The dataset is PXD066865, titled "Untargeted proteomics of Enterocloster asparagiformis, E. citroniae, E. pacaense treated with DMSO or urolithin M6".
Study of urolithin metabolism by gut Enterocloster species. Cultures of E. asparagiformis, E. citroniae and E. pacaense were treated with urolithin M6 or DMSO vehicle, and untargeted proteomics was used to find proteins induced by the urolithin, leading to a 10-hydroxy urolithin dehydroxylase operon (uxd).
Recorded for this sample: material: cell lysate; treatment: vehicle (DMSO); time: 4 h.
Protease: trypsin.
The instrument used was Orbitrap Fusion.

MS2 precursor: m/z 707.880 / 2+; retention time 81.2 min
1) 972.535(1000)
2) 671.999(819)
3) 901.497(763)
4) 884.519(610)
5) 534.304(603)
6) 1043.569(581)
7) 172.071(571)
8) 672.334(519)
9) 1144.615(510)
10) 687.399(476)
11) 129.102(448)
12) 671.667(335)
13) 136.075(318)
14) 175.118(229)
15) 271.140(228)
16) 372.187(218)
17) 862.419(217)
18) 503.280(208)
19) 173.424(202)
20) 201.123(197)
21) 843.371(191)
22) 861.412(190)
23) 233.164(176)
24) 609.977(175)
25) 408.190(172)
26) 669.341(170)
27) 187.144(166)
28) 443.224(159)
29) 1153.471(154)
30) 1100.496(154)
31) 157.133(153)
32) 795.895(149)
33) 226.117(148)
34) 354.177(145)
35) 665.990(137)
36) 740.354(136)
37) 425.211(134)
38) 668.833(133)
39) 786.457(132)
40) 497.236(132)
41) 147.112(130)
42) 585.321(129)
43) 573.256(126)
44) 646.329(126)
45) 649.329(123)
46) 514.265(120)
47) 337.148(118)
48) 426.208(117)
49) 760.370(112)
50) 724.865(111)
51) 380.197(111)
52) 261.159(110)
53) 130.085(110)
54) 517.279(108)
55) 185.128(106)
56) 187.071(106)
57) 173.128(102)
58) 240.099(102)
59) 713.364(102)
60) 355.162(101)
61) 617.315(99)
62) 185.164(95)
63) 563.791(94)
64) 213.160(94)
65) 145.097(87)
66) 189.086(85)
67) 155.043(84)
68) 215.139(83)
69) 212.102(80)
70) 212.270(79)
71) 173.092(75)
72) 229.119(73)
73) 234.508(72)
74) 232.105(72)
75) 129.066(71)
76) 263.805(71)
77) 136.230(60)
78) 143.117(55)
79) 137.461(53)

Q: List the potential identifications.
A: GNVTAADVAIADAVK (99%)

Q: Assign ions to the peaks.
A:
y10	972.535
y9	901.497
y11	1043.569
b2	172.071
y12	1144.615
y7	687.399
y1-H2O	129.102
b3	271.140
b4	372.187
y5	503.280
b5	443.224
b4-H2O	354.177
b5-H2O	425.211
b6-NH3	497.236
y1	147.112
b6	514.265
y1-NH3	130.085
b4-NH3	355.162
b2-NH3	155.043